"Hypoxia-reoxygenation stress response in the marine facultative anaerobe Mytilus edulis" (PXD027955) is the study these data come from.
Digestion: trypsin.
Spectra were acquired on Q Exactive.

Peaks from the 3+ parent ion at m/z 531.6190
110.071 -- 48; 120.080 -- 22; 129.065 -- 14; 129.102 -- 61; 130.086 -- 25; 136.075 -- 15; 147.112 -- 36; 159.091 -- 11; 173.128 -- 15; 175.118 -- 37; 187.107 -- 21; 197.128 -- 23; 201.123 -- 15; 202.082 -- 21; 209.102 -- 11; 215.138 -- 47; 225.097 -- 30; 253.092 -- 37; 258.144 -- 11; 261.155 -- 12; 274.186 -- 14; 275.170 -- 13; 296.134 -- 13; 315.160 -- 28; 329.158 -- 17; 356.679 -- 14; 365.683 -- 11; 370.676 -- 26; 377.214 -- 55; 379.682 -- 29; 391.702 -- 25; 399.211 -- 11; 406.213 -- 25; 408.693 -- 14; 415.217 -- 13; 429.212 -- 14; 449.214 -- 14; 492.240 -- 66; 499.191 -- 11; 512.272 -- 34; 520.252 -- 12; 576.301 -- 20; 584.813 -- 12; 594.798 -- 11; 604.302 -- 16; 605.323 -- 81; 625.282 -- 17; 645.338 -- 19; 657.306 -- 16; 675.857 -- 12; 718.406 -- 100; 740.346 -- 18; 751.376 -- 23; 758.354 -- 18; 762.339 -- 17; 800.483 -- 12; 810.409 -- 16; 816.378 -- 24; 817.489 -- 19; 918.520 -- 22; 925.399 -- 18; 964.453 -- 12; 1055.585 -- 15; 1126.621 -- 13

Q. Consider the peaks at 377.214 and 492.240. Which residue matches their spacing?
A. The residue mass of aspartate (D) is 115.027, which matches the gap of 115.026.

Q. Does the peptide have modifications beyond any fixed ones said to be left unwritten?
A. No, none.

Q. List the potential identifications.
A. EISHAHTVLIDTTR
Match confidence: very high, 99%

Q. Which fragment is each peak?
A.
m/z 718.406: y6
m/z 605.323: y5
m/z 492.240: y4
m/z 377.214: y3
m/z 110.071: H immonium
m/z 215.138: a2
m/z 175.118: y1
m/z 225.097: int SH
m/z 379.682: b7-H2O 2+
m/z 918.520: y8
m/z 758.354: b7-H2O
m/z 329.158: b6-H2O 2+
m/z 657.306: b6-H2O
m/z 1055.585: y9
m/z 173.128: int IS-CO
m/z 201.123: int IS
m/z 429.212: b8-H2O 2+
m/z 449.214: b4-H2O
m/z 296.134: int SHA
m/z 1126.621: y10
m/z 675.857: y12 2+
m/z 520.252: b5-H2O
m/z 209.102: int HA

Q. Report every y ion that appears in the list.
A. y1, y3, y4, y5, y6, y8, y9, y10 and y12.

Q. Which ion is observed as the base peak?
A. mz=718.406; ion=y6; description=the last 6 residues (LIDTTR), charge 1+